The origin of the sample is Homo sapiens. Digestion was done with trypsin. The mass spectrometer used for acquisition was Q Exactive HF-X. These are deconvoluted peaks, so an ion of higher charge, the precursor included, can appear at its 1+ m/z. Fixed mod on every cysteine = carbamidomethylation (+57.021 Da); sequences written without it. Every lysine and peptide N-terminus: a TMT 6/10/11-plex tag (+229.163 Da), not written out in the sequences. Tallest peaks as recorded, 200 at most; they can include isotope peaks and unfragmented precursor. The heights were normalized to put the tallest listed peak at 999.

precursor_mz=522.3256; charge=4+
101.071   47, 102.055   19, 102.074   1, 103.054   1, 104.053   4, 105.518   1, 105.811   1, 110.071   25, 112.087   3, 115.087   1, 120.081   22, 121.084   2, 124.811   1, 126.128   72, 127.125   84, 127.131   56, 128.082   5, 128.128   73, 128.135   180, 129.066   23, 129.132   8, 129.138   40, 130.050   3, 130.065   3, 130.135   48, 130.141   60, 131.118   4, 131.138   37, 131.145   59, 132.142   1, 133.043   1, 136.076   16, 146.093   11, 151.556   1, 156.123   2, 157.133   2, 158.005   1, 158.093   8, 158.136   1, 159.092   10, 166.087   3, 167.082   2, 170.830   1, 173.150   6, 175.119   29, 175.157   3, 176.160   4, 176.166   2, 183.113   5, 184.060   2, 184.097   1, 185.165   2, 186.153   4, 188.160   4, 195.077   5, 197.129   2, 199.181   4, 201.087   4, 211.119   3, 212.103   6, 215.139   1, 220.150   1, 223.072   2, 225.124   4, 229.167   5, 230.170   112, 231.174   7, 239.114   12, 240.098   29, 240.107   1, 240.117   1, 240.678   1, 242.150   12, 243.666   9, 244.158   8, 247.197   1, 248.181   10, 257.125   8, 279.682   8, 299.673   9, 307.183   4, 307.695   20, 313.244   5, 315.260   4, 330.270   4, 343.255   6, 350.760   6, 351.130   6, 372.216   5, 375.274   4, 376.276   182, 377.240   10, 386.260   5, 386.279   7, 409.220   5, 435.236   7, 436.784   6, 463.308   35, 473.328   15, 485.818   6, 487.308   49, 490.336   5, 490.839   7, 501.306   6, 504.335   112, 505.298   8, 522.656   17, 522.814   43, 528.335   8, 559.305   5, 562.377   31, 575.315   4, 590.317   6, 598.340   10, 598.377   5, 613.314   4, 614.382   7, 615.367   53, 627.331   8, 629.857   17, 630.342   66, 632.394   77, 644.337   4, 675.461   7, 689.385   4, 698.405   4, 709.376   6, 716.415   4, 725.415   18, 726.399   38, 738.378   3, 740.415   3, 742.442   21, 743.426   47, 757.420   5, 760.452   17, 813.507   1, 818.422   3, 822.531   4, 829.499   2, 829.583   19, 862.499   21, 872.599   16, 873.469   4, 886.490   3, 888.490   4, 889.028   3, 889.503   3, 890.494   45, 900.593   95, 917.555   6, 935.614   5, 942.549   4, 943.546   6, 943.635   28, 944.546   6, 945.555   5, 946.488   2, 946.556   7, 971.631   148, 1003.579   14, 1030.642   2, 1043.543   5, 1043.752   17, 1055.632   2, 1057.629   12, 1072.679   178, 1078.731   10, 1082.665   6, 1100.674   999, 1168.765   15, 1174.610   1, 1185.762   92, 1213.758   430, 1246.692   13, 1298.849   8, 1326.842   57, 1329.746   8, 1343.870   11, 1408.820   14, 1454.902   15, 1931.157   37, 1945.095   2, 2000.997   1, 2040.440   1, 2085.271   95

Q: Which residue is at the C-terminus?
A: K, lysine.

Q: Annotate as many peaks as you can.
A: [(376.276, "y1"), (504.335, "y2"), (632.394, "y3"), (760.452, "y4"), (343.255, "b1"), (350.760, "b2++"), (386.279, "b3++"), (900.593, "b4"), (971.631, "b5"), (1100.674, "b6"), (1213.758, "b7"), (1326.842, "b8"), (1454.902, "b9"), (487.308, "y2-NH3"), (244.158, "y2-NH3++"), (614.382, "y3-H2O"), (615.367, "y3-NH3"), (742.442, "y4-H2O"), (743.426, "y4-NH3"), (372.216, "y4-NH3++"), (1082.665, "b6-H2O"), (598.377, "b7-H2O++"), (315.260, "a1"), (872.599, "a4"), (943.635, "a5"), (1072.679, "a6"), (1185.762, "a7"), (1298.849, "a8"), (201.087, "internal AE"), (242.150, "internal LQ"), (257.125, "internal QQ"), (101.071, "imm. Q"), (102.055, "imm. E"), (230.170, "cleaved tag"), (126.128, "reporter"), (127.125, "reporter"), (127.131, "reporter"), (128.128, "reporter"), (128.135, "reporter"), (129.132, "reporter"), (129.138, "reporter"), (130.135, "reporter"), (130.141, "reporter"), (131.138, "reporter"), (131.145, "reporter"), (102.074, "imm. Q iso1"), (132.142, "reporter iso1"), (231.174, "cleaved tag iso1")]

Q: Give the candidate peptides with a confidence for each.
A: LKAEAELLQQQK - very high

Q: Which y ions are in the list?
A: y1, y2, y3 and y4.

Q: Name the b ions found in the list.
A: b1, b2, b3, b4, b5, b6, b7, b8 and b9.

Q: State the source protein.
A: Plectin (PLEC, Q15149), residues 2462 to 2473.

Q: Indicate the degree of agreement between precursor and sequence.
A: With a calculated m/z of 522.3264, the error comes to -1.6 ppm.